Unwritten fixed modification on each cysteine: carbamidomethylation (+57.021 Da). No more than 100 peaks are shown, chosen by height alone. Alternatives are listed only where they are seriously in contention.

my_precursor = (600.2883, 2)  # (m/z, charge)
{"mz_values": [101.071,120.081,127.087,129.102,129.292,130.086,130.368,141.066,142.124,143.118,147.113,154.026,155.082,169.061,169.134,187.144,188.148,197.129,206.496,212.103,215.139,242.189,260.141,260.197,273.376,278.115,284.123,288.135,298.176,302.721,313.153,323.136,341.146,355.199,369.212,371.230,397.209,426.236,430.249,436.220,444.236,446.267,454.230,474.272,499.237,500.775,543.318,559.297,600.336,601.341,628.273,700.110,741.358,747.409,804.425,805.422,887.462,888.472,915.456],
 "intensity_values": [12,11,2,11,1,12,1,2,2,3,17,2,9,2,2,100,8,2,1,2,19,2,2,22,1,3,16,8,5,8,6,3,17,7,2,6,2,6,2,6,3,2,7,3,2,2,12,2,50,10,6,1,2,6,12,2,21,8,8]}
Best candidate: TLT[Phospho]GFGPGEIK - almost certain
Explained intensity: 66% | Bonds covered: 6 of 10 | Taxon: Neurospora crassa
Explained peaks: 187.144 (a2); 260.197 (y2); 887.462 (y9-H3PO4); 215.139 (b2); 147.113 (y1); 341.146 (int. GPGE); 284.123 (int. PGE); 543.318 (y5); 804.425 (y8); 130.086 (y1-NH3); 129.102 (y1-H2O); 120.081 (imm. F); 155.082 (int. GP); 888.472 (y9-H3PO4 13C); 188.148 (a2 13C); 355.199 (b4-H3PO4); 747.409 (y7); 371.230 (y3-H2O); 298.176 (b3-H3PO4); 444.236 (y9-H3PO4²⁺); 397.209 (int. PGEI); 127.087 (int. GP-CO); 805.422 (y8 13C); 197.129 (b2-H2O); 212.103 (int. GPG); 242.189 (y2-H2O); 500.775 (y10-H3PO4²⁺)

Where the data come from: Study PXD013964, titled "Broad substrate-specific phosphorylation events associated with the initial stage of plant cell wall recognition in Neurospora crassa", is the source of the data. The analysed material came from Neurospora crassa. Conditions of this sample: strain: FGSC 2489; genotype: wild type; medium: Vogel's salts, pre-grown on 2% sucrose; treatment: D-glucose; dose: 2 mM; time: 2 minute; extract: IMAC phosphopeptide enrichment. Enzymatic digestion was performed using trypsin. Mass spectrometer: Q Exactive.